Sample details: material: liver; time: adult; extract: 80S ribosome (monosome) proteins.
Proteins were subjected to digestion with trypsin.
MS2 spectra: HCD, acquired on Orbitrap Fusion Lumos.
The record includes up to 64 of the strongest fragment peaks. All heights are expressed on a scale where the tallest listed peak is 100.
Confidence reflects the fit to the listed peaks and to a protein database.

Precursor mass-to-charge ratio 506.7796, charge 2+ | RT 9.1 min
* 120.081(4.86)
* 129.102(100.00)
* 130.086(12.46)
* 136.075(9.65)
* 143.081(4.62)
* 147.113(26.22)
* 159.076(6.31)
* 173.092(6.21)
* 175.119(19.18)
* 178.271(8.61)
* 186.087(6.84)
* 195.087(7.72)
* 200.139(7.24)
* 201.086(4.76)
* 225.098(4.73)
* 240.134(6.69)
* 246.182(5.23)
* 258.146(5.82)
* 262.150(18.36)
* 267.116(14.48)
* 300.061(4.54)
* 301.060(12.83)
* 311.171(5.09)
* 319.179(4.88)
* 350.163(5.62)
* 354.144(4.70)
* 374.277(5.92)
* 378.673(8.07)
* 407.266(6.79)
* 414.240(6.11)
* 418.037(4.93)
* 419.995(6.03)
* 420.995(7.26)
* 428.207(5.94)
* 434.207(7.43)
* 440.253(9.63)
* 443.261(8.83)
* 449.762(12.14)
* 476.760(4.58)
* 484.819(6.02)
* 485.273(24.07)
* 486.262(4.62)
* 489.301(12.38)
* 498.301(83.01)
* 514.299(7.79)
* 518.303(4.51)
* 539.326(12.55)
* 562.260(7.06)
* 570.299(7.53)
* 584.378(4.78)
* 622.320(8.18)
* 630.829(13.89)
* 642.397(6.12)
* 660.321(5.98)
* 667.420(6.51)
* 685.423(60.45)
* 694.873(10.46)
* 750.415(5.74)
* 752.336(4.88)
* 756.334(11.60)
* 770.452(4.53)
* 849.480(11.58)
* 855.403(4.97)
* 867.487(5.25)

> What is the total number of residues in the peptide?
10 residues.

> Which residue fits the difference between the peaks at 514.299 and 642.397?
Between the peaks lies a gap of 128.098, matching lysine (K), for which the residue mass is 128.095.

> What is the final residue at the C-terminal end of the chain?
K, that is, lysine.

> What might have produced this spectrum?
[Carbamyl]-AAGQKAPAQK
Certainty: 85%
Runners-up: none

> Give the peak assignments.
| m/z | ion |
|---|---|
| 147.113 | y1 |
| 443.261 | y4 |
| 514.299 | y5 |
| 642.397 | y6 |
| 770.452 | y7 |
| 414.240 | y8++ |
| 449.762 | y9++ |
| 186.087 | b2 |
| 570.299 | b6 |
| 129.102 | y1-H2O |
| 130.086 | y1-NH3 |
| 258.146 | y2-NH3 |
| 225.098 | b3-H2O |
| 354.144 | b4-NH3 |

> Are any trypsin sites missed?
Missed cleavages: 1; C-terminal to K5.